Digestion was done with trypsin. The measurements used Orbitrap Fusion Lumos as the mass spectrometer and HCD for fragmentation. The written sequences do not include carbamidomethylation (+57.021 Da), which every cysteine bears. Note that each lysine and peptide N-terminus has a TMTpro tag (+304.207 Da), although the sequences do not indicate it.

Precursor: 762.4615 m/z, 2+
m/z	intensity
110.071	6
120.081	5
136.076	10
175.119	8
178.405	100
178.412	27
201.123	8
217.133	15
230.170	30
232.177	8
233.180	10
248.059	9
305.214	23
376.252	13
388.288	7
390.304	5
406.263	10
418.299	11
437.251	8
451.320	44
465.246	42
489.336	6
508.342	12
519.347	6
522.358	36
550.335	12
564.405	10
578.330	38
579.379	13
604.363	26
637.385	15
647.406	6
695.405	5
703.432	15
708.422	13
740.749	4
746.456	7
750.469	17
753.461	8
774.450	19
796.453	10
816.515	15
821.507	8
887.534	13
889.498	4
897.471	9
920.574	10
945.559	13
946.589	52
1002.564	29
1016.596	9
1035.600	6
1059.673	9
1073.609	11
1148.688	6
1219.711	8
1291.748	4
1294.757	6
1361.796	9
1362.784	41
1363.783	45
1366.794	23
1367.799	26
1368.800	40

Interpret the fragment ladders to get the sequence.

Converting the precursor at m/z 762.4615 (2+) to neutral mass gives 1522.908 Da.

y series from the C-terminal end, starting value H2O + H+ (19.018):
y1 451.320: +432.302 = K(+304.21)
y2 522.358: +71.038 = A
y3 637.385: +115.027 = D
y4 750.469: +113.084 = L/I
y6 946.589: +196.120 = maybe P + V; order not shown
y7 1059.673: +113.084 = L/I
The gap from the last y ion to the whole peptide (MH+) is 464.24, which corresponds to C(+57.02) with the terminal +304.21

The b ladder begins at 1.007 (a proton) and is read from the N-terminus:
b1 465.246: +464.239 = C(+57.02) with the terminal +304.21
b2 578.330: +113.084 = L/I
b4 774.450: +196.120 = maybe P + V; order not shown
b5 887.534: +113.084 = L/I
b6 1002.564: +115.030 = D
b7 1073.609: +71.045 = A
What is left from the last b ion to MH+ less water: 432.30 = K(+304.21)

That gives CL(196.120 Da)LDAK; these steps do not settle the rest. L = Leu or Ile.

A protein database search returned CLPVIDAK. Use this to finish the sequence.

196.120 = PV (calculated 196.121)
Peptide mass: 1522.904 Da (calculated).

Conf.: 0.99
Fragment ions:
y6	946.589
y1	451.320
b1	465.246
b2	578.330
y2	522.358
b6	1002.564
cleaved tag	305.214
b4	774.450
y4	750.469
y3	637.385
b5	887.534
a2	550.335
b7	1073.609
y7	1059.673
a1	437.251
prec-18^2	753.461
a4	746.456